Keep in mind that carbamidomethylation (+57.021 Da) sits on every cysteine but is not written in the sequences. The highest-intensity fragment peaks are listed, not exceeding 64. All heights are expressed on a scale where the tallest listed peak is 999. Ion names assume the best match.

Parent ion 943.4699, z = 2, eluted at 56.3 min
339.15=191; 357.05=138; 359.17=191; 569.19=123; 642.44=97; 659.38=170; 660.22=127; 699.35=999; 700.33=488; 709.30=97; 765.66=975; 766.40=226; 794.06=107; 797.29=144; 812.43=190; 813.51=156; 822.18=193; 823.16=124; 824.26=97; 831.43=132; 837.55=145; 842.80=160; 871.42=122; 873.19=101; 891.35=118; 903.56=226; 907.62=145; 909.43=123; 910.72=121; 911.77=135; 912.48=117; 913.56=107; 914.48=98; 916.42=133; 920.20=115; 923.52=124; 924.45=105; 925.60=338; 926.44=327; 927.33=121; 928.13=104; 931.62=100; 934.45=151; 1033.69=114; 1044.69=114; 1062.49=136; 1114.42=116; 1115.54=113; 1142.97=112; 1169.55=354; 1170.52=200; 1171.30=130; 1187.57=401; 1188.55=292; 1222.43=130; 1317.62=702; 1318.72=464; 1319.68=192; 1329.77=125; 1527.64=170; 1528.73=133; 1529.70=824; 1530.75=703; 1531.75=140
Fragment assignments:
359.17	y3
699.35	y6
812.43	y7
1062.49	y9
1317.62	y12
659.38	y12^2+
1529.70	y14
765.66	y14^2+
822.18	y15^2+
357.05	b4
569.19	b6
1187.57	b12
1527.64	b15
339.15	b4-H2O
1169.55	b12-H2O
934.45	p-H2O^2+
700.33	y6 isotope
1170.52	b12-H2O isotope
1188.55	b12 isotope
1318.72	y12 isotope
1528.73	b15 isotope
1530.75	y14 isotope
Peptide call: AATLPDPGTSYLPQDPSR (99%)
Molecular formula: C82H128N22O29 | Precursor error: +1.9 ppm | Share of listed intensity explained: 59% | Cleavages seen: 7 of 17 | Protein: PRKC apoptosis WT1 regulator protein (Pawr, Q925B0) | Protein positions: 196-213 | Residues the ladder does not order: A1-T3, P5-D6, P7-T9, S10-Y11, P13-D15, P16-R18

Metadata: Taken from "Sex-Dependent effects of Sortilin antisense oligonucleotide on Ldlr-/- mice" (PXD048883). The sample under study is from Mus musculus. Experimental condition: material: aortic arch; genotype: Ldlr knockout; medium: high-fat diet; time: 15 weeks of treatment; treatment: control antisense oligonucleotide (ASO-CT). Proteins were subjected to digestion with trypsin. Peptides were fragmented with CID and the spectra were recorded on Orbitrap Fusion Lumos. MS2 resolution: low (0.5 m/z tolerance).